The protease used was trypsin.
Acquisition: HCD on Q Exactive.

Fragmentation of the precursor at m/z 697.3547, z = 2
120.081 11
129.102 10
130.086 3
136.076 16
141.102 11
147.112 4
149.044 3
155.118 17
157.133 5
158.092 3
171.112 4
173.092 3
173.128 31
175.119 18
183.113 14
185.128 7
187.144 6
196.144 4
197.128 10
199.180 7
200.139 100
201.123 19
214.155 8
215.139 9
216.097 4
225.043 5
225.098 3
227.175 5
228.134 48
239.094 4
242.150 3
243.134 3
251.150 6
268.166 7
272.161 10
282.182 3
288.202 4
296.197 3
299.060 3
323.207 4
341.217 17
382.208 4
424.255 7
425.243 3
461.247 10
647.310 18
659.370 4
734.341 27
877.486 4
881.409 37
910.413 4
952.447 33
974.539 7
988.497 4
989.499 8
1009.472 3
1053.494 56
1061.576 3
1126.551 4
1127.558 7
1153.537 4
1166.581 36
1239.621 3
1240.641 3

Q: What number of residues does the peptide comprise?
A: Number of residues: 13.

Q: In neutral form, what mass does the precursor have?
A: 1392.695 Da, obtained as 2 × (m/z − 1.00728).

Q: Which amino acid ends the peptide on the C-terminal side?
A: The residue is arginine (R).

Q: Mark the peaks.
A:
175.119 → y1 +R
461.247 → y4 +SQA
647.310 → y6 +GE
734.341 → y7 +S
881.409 → y8 +F
952.447 → y9 +A
1053.494 → y10 +T
1166.581 → y11 +L
228.134 → b2 +NI
341.217 → b3 +L
158.092 → y1-NH3
323.207 → b3-H2O
424.255 → b4-H2O
425.243 → b4-NH3
200.139 → a2
173.092 → int TA
187.144 → int LT-CO
197.128 → int LT-H2O
199.180 → int IL-CO
215.139 → int LT
216.097 → int SQ
227.175 → int IL
120.081 → F immonium

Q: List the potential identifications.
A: NILTAFSGESQAR
Probability: 0.99
Alternative assignments: nothing close